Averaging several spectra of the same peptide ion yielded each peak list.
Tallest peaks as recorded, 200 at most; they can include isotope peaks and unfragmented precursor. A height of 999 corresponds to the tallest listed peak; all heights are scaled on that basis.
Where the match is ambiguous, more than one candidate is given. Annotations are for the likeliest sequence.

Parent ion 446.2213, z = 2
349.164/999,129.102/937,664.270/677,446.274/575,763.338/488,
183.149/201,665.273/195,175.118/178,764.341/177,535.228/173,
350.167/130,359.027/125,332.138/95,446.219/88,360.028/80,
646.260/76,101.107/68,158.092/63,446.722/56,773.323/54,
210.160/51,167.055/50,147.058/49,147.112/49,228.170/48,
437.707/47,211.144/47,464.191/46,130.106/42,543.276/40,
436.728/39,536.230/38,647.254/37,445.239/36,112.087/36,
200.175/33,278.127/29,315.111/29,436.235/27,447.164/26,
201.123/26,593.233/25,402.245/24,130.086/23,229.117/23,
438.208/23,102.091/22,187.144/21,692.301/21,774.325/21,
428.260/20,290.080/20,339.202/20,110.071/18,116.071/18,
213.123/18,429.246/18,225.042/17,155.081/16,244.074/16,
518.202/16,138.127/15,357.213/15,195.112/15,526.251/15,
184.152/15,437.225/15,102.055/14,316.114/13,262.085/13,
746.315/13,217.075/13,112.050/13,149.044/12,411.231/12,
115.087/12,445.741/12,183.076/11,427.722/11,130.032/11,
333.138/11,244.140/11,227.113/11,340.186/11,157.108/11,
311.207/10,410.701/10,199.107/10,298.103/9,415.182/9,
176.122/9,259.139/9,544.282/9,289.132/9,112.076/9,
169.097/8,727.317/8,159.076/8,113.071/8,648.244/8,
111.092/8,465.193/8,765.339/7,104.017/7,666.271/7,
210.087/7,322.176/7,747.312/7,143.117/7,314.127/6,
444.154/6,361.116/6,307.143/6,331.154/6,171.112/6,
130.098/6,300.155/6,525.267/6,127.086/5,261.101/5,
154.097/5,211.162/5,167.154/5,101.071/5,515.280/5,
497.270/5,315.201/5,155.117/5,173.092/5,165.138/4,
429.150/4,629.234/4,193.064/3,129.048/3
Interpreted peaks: 349.16 (y2+) | 664.27 (y5+) | 763.34 (y6+) | 665.27 (y5+ isotope) | 175.12 (y1+) | 764.34 (y6+ isotope) | 535.23 (y4+) | 350.17 (y2+ isotope) | 332.14 (y2-NH3+) | 446.22 (precursor++) | 646.26 (y5-H2O+) | 101.11 (a1+) | 158.09 (y1-NH3+) | 446.72 (precursor++ isotope) | 210.16 (b2-H2O+) | 228.17 (b2+) | 437.71 (precursor-NH3++) | 211.14 (b2-NH3+) | 464.19 (y3+) | 543.28 (b5+) | 536.23 (y4+ isotope) | 647.25 (y5-H2O+ isotope) | 112.09 (imm(R-NH3)) | 200.18 (a2+) | 201.12 (int(VE-CO)) | 229.12 (int(VE)) | 438.21 (precursor-NH3++ isotope) | 290.08 (int(DC[+71.0371])) | 339.20 (b3-H2O+) | 518.20 (y4-NH3+) | 357.21 (b3+) | 526.25 (b5-NH3+) | 102.06 (imm(E)) | 316.11 (int(EAD)) | 262.09 (int(DC[+71.0371]-CO)) | 746.32 (y6-NH3+) | 333.14 (y2-NH3+ isotope) | 340.19 (b3-NH3+) | 157.11 (y1-H2O+) | 298.10 (int(EAD-H2O)) | 415.18 (int(VEAD)) | 176.12 (y1+ isotope) | 544.28 (b5+ isotope) | 465.19 (y3+ isotope) | 765.34 (y6+ 2nd isotope) | 666.27 (y5+ 2nd isotope) | 747.31 (y6-NH3+ isotope) | 361.12 (int(ADC[+71.0371])) | 331.15 (y2-H2O+) | 300.16 (int(VEA)) | 525.27 (b5-H2O+) | 211.16 (b2-H2O+ isotope) | 515.28 (a5+)
Matches:
- KVEADC[+71.0371]R, 0.99
Modifications: propionamide on C6
Species: Escherichia coli

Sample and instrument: The sample is from Escherichia coli. Fragmentation by HCD.